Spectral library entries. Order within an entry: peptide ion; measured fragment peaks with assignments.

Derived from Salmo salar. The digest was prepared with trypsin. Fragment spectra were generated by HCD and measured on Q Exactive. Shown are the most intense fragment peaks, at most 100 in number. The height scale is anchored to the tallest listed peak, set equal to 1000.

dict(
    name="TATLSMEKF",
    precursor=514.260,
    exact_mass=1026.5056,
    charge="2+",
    mz_array=[100.076, 101.071, 102.055, 104.053, 116.071, 120.081, 127.087, 129.066, 129.102, 130.086, 133.043, 136.076, 143.081, 143.118, 145.097, 147.112, 155.081, 157.133, 159.113, 161.092, 166.086, 166.663, 169.133, 173.092, 175.119, 185.128, 187.108, 187.144, 191.085, 197.128, 201.123, 204.134, 207.113, 215.138, 219.080, 222.124, 228.133, 229.119, 240.134, 256.129, 258.145, 261.090, 268.164, 272.070, 274.140, 277.154, 280.479, 284.161, 294.180, 302.170, 312.660, 314.153, 317.217, 330.111, 341.089, 341.217, 344.596, 348.122, 358.597, 363.182, 369.211, 371.176, 385.154, 389.185, 394.138, 397.692, 405.213, 410.206, 419.211, 423.223, 431.164, 437.341, 454.731, 456.246, 461.203, 464.287, 470.237, 472.654, 478.207, 500.281, 526.238, 544.237, 554.259, 562.253, 577.272, 615.275, 624.316, 641.293, 664.293, 698.318, 736.371, 737.299, 754.375, 841.408, 842.399, 855.426, 860.675],
    intensity_array=[30, 146, 36, 64, 34, 209, 19, 41, 624, 74, 45, 72, 46, 26, 1000, 83, 24, 39, 23, 38, 139, 14, 30, 567, 32, 34, 21, 286, 55, 89, 22, 63, 21, 106, 95, 22, 27, 27, 311, 160, 98, 39, 19, 24, 129, 34, 16, 39, 238, 29, 22, 31, 17, 19, 31, 55, 29, 86, 29, 40, 36, 22, 30, 24, 18, 24, 67, 18, 55, 68, 22, 16, 22, 30, 18, 34, 19, 29, 44, 21, 25, 22, 47, 25, 23, 18, 26, 253, 20, 20, 17, 19, 66, 24, 20, 173, 19],
    annotation=["", "", "imm. E", "imm. M", "", "imm. F", "", "", "", "", "", "", "", "", "a2", "", "b2-H2O", "", "", "", "y1", "", "", "b2", "", "", "", "int. TL-CO", "int. SM-CO", "int. TL-H2O", "int. LS", "", "", "int. TL", "int. SM", "", "", "", "int. EK-H2O", "b3-H2O", "int. EK", "int. ME", "", "", "b3", "y2-NH3", "", "int. TLS-H2O", "y2", "int. TLS", "", "", "", "int. SME-H2O", "", "", "", "int. SME", "", "", "b4-H2O", "int. MEK-H2O", "", "int. MEK", "", "", "y3-H2O", "", "y7-H2O++", "y3", "", "", "y8-H2O++", "b5-H2O", "int. LSME", "", "", "", "", "", "", "", "y4", "", "", "", "", "y5", "", "", "y6-H2O", "", "y6", "", "", "y7", ""]
)
Confidence in the match: 99%

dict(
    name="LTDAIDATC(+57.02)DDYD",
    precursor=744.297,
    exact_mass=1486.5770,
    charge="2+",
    mz_array=[101.071, 104.053, 110.072, 119.050, 119.082, 120.081, 129.102, 130.087, 133.043, 136.076, 142.123, 147.113, 157.134, 159.078, 171.076, 175.119, 183.113, 185.056, 185.129, 187.072, 187.108, 187.144, 197.129, 200.140, 202.083, 207.113, 215.103, 215.139, 217.081, 227.048, 227.177, 228.135, 231.062, 235.108, 249.124, 251.103, 262.087, 270.109, 272.160, 276.065, 279.097, 284.124, 286.102, 288.119, 297.109, 300.155, 310.176, 312.157, 315.112, 330.167, 355.198, 356.179, 371.192, 373.209, 377.112, 383.191, 391.092, 394.126, 401.204, 413.239, 415.183, 423.263, 448.148, 469.264, 475.694, 480.206, 486.225, 486.291, 492.140, 498.215, 514.287, 516.229, 526.158, 554.149, 563.174, 569.256, 587.269, 595.321, 627.208, 629.313, 644.817, 655.201, 660.191, 678.198, 687.193, 700.352, 736.357, 782.397, 783.388, 801.394, 813.431, 896.475, 958.404, 1039.461, 1067.462, 1113.543, 1114.539, 1152.548, 1175.555, 1180.536],
    intensity_array=[20, 23, 15, 56, 31, 44, 52, 39, 53, 1000, 19, 78, 21, 20, 14, 35, 15, 24, 25, 50, 68, 61, 28, 51, 33, 38, 31, 72, 33, 16, 14, 18, 23, 17, 19, 65, 60, 19, 15, 70, 42, 18, 16, 138, 123, 78, 56, 45, 14, 105, 19, 16, 17, 54, 51, 39, 181, 20, 192, 18, 18, 21, 18, 18, 16, 14, 14, 32, 83, 23, 56, 22, 16, 14, 24, 21, 36, 15, 16, 27, 16, 15, 25, 20, 15, 16, 14, 19, 27, 15, 18, 15, 16, 28, 33, 16, 21, 21, 19, 35],
    annotation=["", "", "", "", "", "", "", "", "imm. C(cam)", "imm. Y", "", "", "int. AI-CO", "int. DA-CO", "", "", "", "", "int. AI", "int. DA", "", "a2", "b2-H2O", "", "", "", "", "b2", "int. TD", "", "", "", "int. DD", "", "", "", "int. TC(+57.02)", "int. TDA-H2O", "", "int. C(+57.02)D", "y2-H2O", "", "", "int. TDA", "y2", "int. DAI", "", "b3-H2O", "", "b3", "", "", "int. AIDA", "a4", "int. TC(+57.02)D", "b4-H2O", "int. C(+57.02)DD", "y3-H2O", "b4", "", "int. DAID", "", "int. DATC(+57.02)", "", "", "", "", "a5", "int. TC(+57.02)DD", "", "b5", "", "", "", "", "", "", "", "", "b6", "", "", "", "", "y5", "b7", "", "", "b8-H2O", "b8", "", "", "", "", "", "", "", "", "", ""]
)
Confidence in the match: 99%

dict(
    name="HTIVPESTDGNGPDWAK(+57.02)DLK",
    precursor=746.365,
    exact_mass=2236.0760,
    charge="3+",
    mz_array=[110.072, 120.081, 129.102, 130.065, 130.086, 131.081, 136.075, 141.102, 147.113, 155.082, 158.092, 159.091, 166.097, 169.097, 171.077, 172.071, 186.123, 187.144, 189.087, 193.108, 195.088, 199.107, 211.120, 211.144, 213.087, 215.139, 227.102, 239.113, 242.185, 243.134, 244.165, 251.102, 260.197, 270.109, 272.161, 278.155, 279.098, 290.161, 296.124, 301.151, 306.192, 308.173, 316.173, 322.103, 334.188, 352.197, 372.186, 375.223, 405.259, 409.233, 415.230, 423.271, 425.221, 433.256, 451.266, 469.172, 485.273, 512.198, 515.270, 526.257, 530.208, 543.288, 543.782, 558.265, 560.339, 588.284, 620.801, 624.376, 629.311, 631.376, 656.367, 659.350, 677.359, 703.308, 734.357, 735.009, 758.307, 764.401, 785.411, 817.455, 827.358, 840.936, 883.417, 885.398, 885.911, 893.909, 894.413, 914.456, 932.476, 943.446, 956.478, 980.446, 1027.537, 1029.523, 1037.490, 1086.544, 1087.563, 1220.585, 1257.616, 1258.616],
    intensity_array=[1000, 113, 366, 96, 266, 76, 390, 76, 471, 58, 69, 200, 106, 57, 73, 68, 71, 120, 83, 74, 133, 119, 60, 57, 104, 253, 220, 821, 83, 98, 494, 541, 563, 59, 94, 253, 393, 141, 93, 58, 92, 68, 63, 364, 170, 228, 86, 133, 137, 71, 196, 150, 81, 328, 792, 186, 60, 61, 202, 62, 145, 90, 174, 70, 164, 157, 79, 65, 74, 246, 103, 116, 154, 161, 59, 88, 56, 65, 159, 204, 114, 77, 104, 74, 79, 103, 205, 299, 79, 78, 93, 56, 147, 167, 99, 129, 62, 122, 61, 81],
    annotation=["imm. H", "", "y1-H2O", "", "y1-NH3", "", "", "", "y1", "int. GP", "", "imm. W", "", "", "int. ST-H2O", "int. GN", "", "int. TI-CO", "int. ST", "", "", "int. PE-CO", "a2", "", "int. PD", "int. TI", "int. PE", "b2", "y2-H2O", "", "", "", "y2", "int. GPD", "y4-NH3++", "", "", "", "", "int. K(+57.02)D", "", "", "", "", "b3-H2O", "b3", "int. AK(+57.02)D", "y3", "", "y6++", "", "a4", "", "b4-H2O", "b4", "", "int. AK(+57.02)DL", "", "y8++", "", "int. PESTD", "", "y9++", "int. DWAK(+57.02)", "y4", "", "y11-NH3++", "", "y11++", "y5", "", "b6-H2O", "b6", "", "", "", "", "b7", "", "y6", "", "", "", "y16-NH3++", "", "y16++", "y16++ isotope", "", "y7", "y17++", "", "b18-H2O++", "", "y8", "b10", "y9", "", "", "y11", "y11 isotope"]
)
Confidence in the match: 90%

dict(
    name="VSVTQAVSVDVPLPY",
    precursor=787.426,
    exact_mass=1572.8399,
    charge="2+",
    mz_array=[104.107, 120.081, 133.085, 147.112, 159.112, 182.080, 183.148, 184.072, 187.107, 200.102, 211.143, 230.113, 233.128, 240.133, 247.111, 258.145, 268.164, 279.133, 301.150, 302.132, 312.154, 339.201, 373.206, 383.190, 392.215, 398.201, 400.217, 401.205, 432.263, 448.341, 452.211, 469.236, 487.249, 489.267, 498.256, 499.282, 551.279, 568.306, 569.295, 586.315, 597.388, 615.399, 655.336, 667.369, 685.378, 754.405],
    intensity_array=[10, 12, 11, 12, 12, 14, 48, 30, 31, 17, 32, 31, 21, 11, 38, 12, 29, 1000, 26, 40, 11, 18, 11, 12, 16, 14, 20, 17, 11, 15, 16, 68, 17, 49, 10, 10, 17, 54, 12, 31, 18, 26, 17, 21, 16, 28],
    annotation=["", "", "", "", "a2", "y1", "int. PL-CO", "", "b2", "int. QA", "int. PL", "int. TQ", "", "int. AVS-H2O", "", "int. AVS", "b3-H2O", "y2", "int. TQA", "int. SVD", "int. DVP", "", "", "", "y3", "", "int. VTQA", "", "", "", "", "", "", "y4", "b5-NH3", "", "", "b6-H2O", "", "b6", "", "", "", "b7-H2O", "b7", "b8-H2O"]
)
Confidence in the match: 99%